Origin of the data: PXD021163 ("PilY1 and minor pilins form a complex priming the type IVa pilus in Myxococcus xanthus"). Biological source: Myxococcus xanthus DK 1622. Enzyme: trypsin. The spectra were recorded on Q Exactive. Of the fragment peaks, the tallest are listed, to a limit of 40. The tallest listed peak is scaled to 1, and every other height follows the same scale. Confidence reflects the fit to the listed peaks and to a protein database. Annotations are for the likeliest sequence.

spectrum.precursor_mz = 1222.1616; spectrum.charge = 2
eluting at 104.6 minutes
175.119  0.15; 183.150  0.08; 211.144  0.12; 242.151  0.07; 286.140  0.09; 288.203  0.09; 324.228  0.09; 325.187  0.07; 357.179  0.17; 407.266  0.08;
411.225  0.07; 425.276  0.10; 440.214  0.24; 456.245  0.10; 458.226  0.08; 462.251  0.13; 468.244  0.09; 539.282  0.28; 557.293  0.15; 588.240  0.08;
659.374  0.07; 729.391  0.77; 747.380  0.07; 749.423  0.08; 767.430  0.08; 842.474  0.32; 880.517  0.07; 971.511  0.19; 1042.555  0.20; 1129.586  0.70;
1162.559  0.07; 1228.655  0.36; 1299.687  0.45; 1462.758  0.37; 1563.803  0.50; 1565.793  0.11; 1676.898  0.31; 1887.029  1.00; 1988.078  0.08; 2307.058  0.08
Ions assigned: 175.119 -> y1; 183.150 -> int PI-CO; 211.144 -> int PI; 242.151 -> int LGA; 286.140 -> int DLG; 288.203 -> y2; 324.228 -> int PIL; 357.179 -> int DLGA; 411.225 -> int AELP; 425.276 -> int TPIL; 456.245 -> b5; 458.226 -> int SQEL; 539.282 -> b6-H2O; 557.293 -> b6; 659.374 -> int PILTYA; 729.391 -> y6; 749.423 -> b8-H2O; 767.430 -> b8; 842.474 -> y7; 880.517 -> b9; 971.511 -> y8; 1042.555 -> y9; 1129.586 -> y10; 1228.655 -> y11; 1299.687 -> y12; 1462.758 -> y13; 1563.803 -> y14; 1676.898 -> y15; 1887.029 -> y17; 1988.078 -> y18
Peptide: VDLGATPILTYAVSAELPSQELR
Reliability: 0.99
Mass error: +3.3 ppm; Share of listed intensity explained: 88%; Bond coverage: 14 of 22; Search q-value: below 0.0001; Protein match: Efflux transporter, AcrB/AcrD/AcrF family, inner membrane component (MXAN_0667, Q1DEI8); Species: Myxococcus xanthus; Residues whose order the peaks leave open: V1-A5, P7-I8, P18-E21